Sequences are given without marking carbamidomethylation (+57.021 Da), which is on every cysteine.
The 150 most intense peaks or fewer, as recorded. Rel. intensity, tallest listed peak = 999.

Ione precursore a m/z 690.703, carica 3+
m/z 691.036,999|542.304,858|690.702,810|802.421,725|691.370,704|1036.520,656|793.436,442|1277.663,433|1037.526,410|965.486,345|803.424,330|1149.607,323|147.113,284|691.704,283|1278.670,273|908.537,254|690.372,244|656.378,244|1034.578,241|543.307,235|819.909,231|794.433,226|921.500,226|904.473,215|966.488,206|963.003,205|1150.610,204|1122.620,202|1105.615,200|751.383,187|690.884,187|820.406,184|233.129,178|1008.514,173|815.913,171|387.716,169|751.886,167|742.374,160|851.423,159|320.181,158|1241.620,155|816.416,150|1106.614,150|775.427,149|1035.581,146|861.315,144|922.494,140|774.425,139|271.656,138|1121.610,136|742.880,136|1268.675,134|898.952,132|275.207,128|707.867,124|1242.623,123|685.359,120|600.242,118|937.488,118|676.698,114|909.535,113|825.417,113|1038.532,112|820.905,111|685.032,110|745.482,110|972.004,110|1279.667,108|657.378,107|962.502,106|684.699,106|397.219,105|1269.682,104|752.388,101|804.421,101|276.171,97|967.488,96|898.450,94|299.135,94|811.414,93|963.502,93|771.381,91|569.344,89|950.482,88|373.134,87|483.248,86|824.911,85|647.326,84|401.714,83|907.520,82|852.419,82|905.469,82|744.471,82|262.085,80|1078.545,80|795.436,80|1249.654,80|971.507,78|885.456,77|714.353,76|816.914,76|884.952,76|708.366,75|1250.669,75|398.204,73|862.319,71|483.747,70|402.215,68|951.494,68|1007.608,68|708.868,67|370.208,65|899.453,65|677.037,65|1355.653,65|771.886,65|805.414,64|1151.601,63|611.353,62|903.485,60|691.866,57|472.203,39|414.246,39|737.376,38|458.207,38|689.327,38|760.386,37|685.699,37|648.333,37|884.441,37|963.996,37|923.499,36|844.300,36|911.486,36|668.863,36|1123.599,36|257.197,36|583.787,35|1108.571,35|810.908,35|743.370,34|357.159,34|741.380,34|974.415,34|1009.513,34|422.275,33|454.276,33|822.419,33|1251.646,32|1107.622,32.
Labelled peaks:
147.113 y1 +K
275.207 y2 +K
422.275 y3 +F
569.344 y4 +F
656.378 y5 +S
793.436 y6 +H
397.219 y6^2
921.500 y7 +Q
1034.578 y8 +L
1105.615 y9 +A
1268.675 y10 +Y
414.246 b3 +(+43.01)-TRI
542.304 b4 +Q
271.656 b4^2
320.181 b5^2 +P
802.421 b6 +Y
401.714 b6^2
965.486 b7 +Y
483.248 b7^2
1036.520 b8 +A
1149.607 b9 +L
1277.663 b10 +Q
707.867 b11^2 +H
751.383 b12^2 +S
824.911 b13^2 +F
898.450 b14^2 +F
962.502 b15^2 +K
257.197 y2-H2O
775.427 y6-H2O
903.485 y7-H2O
904.473 y7-NH3
1251.646 y10-NH3
742.374 b12-H2O^2
815.913 b13-H2O^2
774.425 a6
937.488 a7
1121.610 a9
684.699 parent-H2O^3
690.702 parent^3
276.171 int. FK
402.215 b6^2 iso1
483.747 b7^2 iso1
543.307 b4 iso1
657.378 y5 iso1
685.032 parent-H2O^3 iso1
691.036 parent^3 iso1
691.370 parent^3 iso2
691.704 parent^3 iso3
708.366 b11^2 iso1
708.868 b11^2 iso2
742.880 b12-H2O^2 iso1
751.886 b12^2 iso1
752.388 b12^2 iso2
794.433 y6 iso1
795.436 y6 iso2
803.424 b6 iso1
804.421 b6 iso2
816.416 b13-H2O^2 iso1
816.914 b13-H2O^2 iso2
825.417 b13^2 iso1
898.952 b14^2 iso1
899.453 b14^2 iso2
905.469 y7-NH3 iso1
963.003 b15^2 iso1
963.502 b15^2 iso2
963.996 b15^2 iso3
966.488 b7 iso1
967.488 b7 iso2
1035.581 y8 iso1
1037.526 b8 iso1
1038.532 b8 iso2
1106.614 y9 iso1
1107.622 y9 iso2
1150.610 b9 iso1
1269.682 y10 iso1
1278.670 b10 iso1
1279.667 b10 iso2
ID: (+43.01)-TRIQPYYALQHSFFKK
Assignment confidence: 99%
Mods: carbamylation on the N-terminus
Chemical formula: C98H144N26O24
Monoisotopic mass: 2069.0847 Da
Intensity explained: 71%
Bonds covered: 13 of 15
Species: Homo sapiens
Order not fixed by the main ion series: T1-I3

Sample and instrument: The sample analysed here came from Homo sapiens. Proteins were subjected to digestion with trypsin. The technique used to fragment the peptides was HCD.